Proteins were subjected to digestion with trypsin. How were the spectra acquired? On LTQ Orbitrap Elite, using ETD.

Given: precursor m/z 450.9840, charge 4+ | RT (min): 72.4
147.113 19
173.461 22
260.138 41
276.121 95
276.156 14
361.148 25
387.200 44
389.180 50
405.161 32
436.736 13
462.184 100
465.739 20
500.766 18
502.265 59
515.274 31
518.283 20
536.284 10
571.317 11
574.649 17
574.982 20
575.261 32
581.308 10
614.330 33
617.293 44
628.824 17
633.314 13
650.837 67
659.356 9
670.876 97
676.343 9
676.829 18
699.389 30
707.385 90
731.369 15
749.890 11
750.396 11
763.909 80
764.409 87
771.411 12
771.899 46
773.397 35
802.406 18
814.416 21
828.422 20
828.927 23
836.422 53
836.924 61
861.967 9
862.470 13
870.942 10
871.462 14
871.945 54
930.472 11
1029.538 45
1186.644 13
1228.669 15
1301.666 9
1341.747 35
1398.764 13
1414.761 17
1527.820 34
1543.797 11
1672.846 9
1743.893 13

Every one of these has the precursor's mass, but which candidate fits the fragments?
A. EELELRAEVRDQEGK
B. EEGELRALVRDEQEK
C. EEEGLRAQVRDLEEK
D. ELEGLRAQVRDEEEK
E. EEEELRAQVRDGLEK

C fits best. Compare the matched c and z ions: 4 for A, 14 for B, 27 for C, 6 for D and 8 for E.

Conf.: 0.99
Annotation: 147.113 = y1; 276.156 = y2; 518.283 = y4; 633.314 = y5; 260.138 = z2; 389.180 = z3; 502.265 = z4; 617.293 = z5; 773.397 = z6; 387.200 = z6^2+; 436.736 = z7^2+; 500.766 = z8^2+; 536.284 = z9^2+; 614.330 = z10^2+; 670.876 = z11^2+; 699.389 = z12^2+; 763.909 = z13^2+; 828.422 = z14^2+; 276.121 = c2; 405.161 = c3; 462.184 = c4; 731.369 = c6; 802.406 = c7; 930.472 = c8; 465.739 = c8^2+; 1029.538 = c9; 515.274 = c9^2+; 650.837 = c11^2+; 707.385 = c12^2+; 771.899 = c13^2+; 836.422 = c14^2+; 1228.669 = z10+H; 1341.747 = z11+H; 1527.820 = z13+H; 764.409 = z13^2+ 13C; 828.927 = z14^2+ 13C; 836.924 = c14^2+ 13C